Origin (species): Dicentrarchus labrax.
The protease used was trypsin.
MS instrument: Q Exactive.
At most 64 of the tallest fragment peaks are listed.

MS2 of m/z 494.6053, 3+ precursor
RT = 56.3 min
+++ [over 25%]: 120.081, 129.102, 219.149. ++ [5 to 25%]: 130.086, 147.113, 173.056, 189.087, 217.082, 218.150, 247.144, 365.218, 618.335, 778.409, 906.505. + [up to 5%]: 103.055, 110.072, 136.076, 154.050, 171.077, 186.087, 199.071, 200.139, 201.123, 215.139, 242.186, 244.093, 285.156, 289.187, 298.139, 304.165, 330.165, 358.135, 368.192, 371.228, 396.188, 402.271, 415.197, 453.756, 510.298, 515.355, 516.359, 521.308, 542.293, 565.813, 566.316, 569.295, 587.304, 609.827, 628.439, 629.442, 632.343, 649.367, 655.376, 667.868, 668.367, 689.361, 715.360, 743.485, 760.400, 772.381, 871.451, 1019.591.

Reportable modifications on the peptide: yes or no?
None to report.

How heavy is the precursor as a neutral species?
From (m/z − 1.00728) × 3 we get 1480.794 Da.

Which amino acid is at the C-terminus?
K (lysine).

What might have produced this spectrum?
FVSELKEQGVFAK
Confidence: confident, 99%

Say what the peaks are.
147.113 -> y1, 218.150 -> y2, 365.218 -> y3, 521.308 -> y5, 649.367 -> y6, 778.409 -> y7, 906.505 -> y8, 453.756 -> y8(2+), 1019.591 -> y9, 510.298 -> y9(2+), 618.335 -> y11(2+), 667.868 -> y12(2+), 247.144 -> b2, 129.102 -> y1-18, 130.086 -> y1-17, 200.139 -> y2-18, 201.123 -> y2-17, 632.343 -> y6-17, 760.400 -> y7-18, 565.813 -> y10-18(2+), 609.827 -> y11-17(2+), 219.149 -> a2, 186.087 -> int QG, 189.087 -> int SE-28, 199.071 -> int SE-18, 217.082 -> int SE, 242.186 -> int LK, 285.156 -> int QGV, 304.165 -> int GVF, 330.165 -> int SEL, 371.228 -> int ELK, 120.081 -> immonium F, 566.316 -> y10-18(2+)+i, 668.367 -> y12(2+)+i

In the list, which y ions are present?
y1, y2, y3, y5, y6, y7, y8, y9, y11 and y12.

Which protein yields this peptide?
Fatty acid synthase (A0A8C4H7B7), residues 697 to 709 (other genes whose proteins hold it: 5).

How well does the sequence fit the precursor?
A theoretical m/z of 494.6048 puts the error at +1.0 ppm.